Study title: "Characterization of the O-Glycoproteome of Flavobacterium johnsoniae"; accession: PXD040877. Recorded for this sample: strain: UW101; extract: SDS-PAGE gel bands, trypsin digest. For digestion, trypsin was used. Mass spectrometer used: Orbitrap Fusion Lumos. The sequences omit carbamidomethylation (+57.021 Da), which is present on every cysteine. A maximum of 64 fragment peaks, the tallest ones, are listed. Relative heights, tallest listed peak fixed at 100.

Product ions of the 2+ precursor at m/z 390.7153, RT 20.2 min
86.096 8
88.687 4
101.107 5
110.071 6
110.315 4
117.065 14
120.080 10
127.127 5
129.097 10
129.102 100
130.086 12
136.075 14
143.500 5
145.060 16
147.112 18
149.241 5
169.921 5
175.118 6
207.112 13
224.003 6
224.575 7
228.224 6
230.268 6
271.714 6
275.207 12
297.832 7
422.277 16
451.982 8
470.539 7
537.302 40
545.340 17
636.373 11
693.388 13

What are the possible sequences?
SGVDFKK [99%]

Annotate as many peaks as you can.
immonium K at 101.107; a2 at 117.065; immonium F at 120.080; y1-H2O at 129.102; y1-NH3 at 130.086; b2 at 145.060; y1 at 147.112; y2 at 275.207; y3 at 422.277; y4 at 537.302; y5 at 636.373; y6 at 693.388

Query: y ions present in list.
y1, y2, y3, y4, y5 and y6.

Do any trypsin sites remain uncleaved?
The enzyme failed to cut after K6, giving a count of 1.

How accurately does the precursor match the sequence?
m/z calculated: 390.7162. Resulting error: -2.2 ppm.